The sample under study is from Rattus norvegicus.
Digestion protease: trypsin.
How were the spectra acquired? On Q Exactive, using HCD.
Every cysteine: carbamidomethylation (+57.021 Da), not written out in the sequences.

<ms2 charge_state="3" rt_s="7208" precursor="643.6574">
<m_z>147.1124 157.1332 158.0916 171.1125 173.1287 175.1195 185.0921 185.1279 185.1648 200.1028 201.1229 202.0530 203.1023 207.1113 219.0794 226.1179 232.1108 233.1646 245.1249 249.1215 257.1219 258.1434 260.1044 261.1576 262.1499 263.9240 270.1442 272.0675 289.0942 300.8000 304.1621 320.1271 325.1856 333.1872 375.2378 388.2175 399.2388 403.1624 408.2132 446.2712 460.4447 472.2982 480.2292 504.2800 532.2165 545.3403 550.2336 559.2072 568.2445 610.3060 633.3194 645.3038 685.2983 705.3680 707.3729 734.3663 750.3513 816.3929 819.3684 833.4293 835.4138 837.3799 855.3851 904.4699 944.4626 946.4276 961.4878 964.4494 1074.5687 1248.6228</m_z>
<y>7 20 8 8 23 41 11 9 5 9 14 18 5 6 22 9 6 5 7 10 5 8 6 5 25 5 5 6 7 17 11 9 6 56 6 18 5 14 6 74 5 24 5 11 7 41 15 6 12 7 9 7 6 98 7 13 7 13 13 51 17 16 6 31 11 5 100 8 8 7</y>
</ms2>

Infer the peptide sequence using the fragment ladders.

The 3+ precursor at m/z 643.6574 corresponds to a neutral mass of 1927.950 Da.

Reading from the C-terminal end, the y series starts at water plus a proton (19.018):
y1 175.1195: +156.1017 = R
y2 262.1499: +87.0304 = S
y3 333.1872: +71.0373 = A
y4 446.2712: +113.0840 = L/I
y5 545.3403: +99.0691 = V
y6 705.3680: +160.0277 = C(+57.02)
y7 833.4293: +128.0613 = Q
y8 904.4699: +71.0406 = A
y9 961.4878: +57.0179 = G
y10 1074.5687: +113.0809 = L/I
y12 1248.6228: +174.0541 = a gap consistent with S + S
Gap from the last y ion to MH+: 680.33 = a gap (residues unknown)

b ions read from the N-terminal end; the starting point is a proton (1.007):
b2 219.0794: +218.0721 = perhaps A + M(+15.99), or M + S (order unknown)
b3 320.1271: +101.0477 = T
b5 568.2445: +248.1174 = perhaps F + T (order unknown)
b? 855.3851: +287.1406 = perhaps M + R, or T + W (order unknown)

b 568.2445 plus y 1248.6228 differs from the neutral mass plus two protons by 113.10 = L/I

Result: [218.0721 Da]T[248.1174 Da]L[174.0541 Da]LGAQCVLASR, incomplete where a mass is shown. I and L are not distinguished.

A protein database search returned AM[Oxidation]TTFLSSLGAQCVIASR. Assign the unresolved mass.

218.0721 Da is AM[Oxidation], whose residues add up to 218.073.
248.1174 Da is TF, whose residues add up to 248.116.
174.0541 Da is SS, whose residues add up to 174.064.
The peptide's calculated mass is 1927.950 Da.

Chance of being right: 99%
Peak labels: 157.1332 is IA-CO internal, 158.0916 is y_1-NH3, 171.1125 is LG internal, 173.1287 is LS-CO internal, 175.1195 is y_1, 185.0921 is TT-H2O internal, 185.1279 is IA internal, 200.1028 is AQ internal, 201.1229 is LS internal, 203.1023 is TT internal, 219.0794 is b_2, 232.1108 is CV-CO internal, 233.1646 is FL-CO internal, 245.1249 is y_2-NH3, 249.1215 is TF internal, 257.1219 is GAQ internal, 258.1434 is SLG internal, 260.1044 is CV internal, 261.1576 is FL internal, 262.1499 is y_2, 289.0942 is QC internal, 320.1271 is b_3, 333.1872 is y_3, 403.1624 is b_4-H2O, 408.2132 is y_7-H2O++, 446.2712 is y_4, 545.3403 is y_5, 550.2336 is b_5-H2O, 568.2445 is b_5, 705.3680 is y_6, 750.3513 is b_7-H2O, 816.3929 is y_7-NH3, 833.4293 is y_7, 837.3799 is b_8-H2O, 855.3851 is b_8, 904.4699 is y_8, 944.4626 is y_9-NH3, 961.4878 is y_9, 1074.5687 is y_10, 1248.6228 is y_12
Apparently also in the isolation window: KLFIGGLSFETTEESLR (3+, m/z 643.01): 504.2800 is y_4, 633.3194 is y_5, 734.3663 is y_6, 835.4138 is y_7